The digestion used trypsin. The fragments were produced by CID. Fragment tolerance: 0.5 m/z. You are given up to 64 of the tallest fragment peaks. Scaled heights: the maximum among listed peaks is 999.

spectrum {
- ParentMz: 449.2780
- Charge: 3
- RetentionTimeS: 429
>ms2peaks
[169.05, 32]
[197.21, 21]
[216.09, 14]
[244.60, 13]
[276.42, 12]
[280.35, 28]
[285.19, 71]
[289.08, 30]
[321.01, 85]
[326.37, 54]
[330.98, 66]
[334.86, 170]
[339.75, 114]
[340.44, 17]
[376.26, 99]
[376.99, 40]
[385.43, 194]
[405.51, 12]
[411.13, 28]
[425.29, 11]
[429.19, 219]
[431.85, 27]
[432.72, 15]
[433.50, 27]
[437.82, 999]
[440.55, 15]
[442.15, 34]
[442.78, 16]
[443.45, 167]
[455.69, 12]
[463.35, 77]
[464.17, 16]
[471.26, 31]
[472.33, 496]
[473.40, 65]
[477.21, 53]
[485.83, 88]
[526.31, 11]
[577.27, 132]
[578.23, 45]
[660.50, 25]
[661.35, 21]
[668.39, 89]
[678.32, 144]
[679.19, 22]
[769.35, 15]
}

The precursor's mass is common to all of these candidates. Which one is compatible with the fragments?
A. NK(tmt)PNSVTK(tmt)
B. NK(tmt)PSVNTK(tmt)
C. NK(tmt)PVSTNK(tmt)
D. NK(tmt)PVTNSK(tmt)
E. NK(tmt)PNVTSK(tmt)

Answer: D (NK(tmt)PVTNSK(tmt)).

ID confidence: 99%
What each peak is: {"b3^2+": 285.19, "b4^2+": 334.86, "y4^2+": 339.75, "y1": 376.26, "b5^2+": 385.43, "y6-NH3^2+ or y6-H2O^2+": 429.19, "y6^2+": 437.82, "b6^2+": 442.15, "p-H2O^3+": 443.45, "y2": 463.35, "y2 M+1": 464.17, "b2": 472.33, "b2 M+1": 473.40, "b7^2+": 485.83, "y3": 577.27, "y3 M+1": 578.23, "b4": 668.39, "y4": 678.32, "y4 M+1": 679.19}